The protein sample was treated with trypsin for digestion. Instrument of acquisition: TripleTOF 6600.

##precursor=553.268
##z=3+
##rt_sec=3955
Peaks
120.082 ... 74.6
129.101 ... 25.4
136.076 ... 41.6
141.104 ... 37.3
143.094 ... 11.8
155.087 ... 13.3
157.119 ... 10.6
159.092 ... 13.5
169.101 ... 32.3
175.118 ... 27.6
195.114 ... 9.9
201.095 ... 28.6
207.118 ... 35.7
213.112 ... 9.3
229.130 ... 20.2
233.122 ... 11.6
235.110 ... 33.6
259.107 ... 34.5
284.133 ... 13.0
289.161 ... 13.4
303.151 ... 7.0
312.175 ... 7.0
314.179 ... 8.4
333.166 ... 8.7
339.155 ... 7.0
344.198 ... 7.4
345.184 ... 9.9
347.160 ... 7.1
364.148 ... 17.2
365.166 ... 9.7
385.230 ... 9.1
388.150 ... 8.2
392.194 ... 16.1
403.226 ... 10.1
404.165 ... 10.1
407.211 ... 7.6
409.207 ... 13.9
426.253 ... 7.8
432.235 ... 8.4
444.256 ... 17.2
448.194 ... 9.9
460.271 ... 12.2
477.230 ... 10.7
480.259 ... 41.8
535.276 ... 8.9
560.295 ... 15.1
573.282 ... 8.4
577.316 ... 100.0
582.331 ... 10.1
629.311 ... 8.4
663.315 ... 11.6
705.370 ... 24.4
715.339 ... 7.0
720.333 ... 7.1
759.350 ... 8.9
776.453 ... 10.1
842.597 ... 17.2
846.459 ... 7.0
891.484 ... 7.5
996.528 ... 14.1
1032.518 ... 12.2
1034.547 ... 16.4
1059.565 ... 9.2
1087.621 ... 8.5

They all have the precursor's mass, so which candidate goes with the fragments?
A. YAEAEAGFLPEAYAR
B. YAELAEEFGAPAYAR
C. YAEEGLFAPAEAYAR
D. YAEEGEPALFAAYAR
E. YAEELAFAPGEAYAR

Candidate B.

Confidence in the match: confident
Peak identities: 577.316 y5+, 120.082 imm F, 480.259 y4+, 136.076 imm Y, 235.110 b2+, 175.118 y1+, 705.370 y7+, 229.130 y2-NH3+, 364.148 b3+, 392.194 y3-NH3+, 289.161 y5++, 477.230 b4+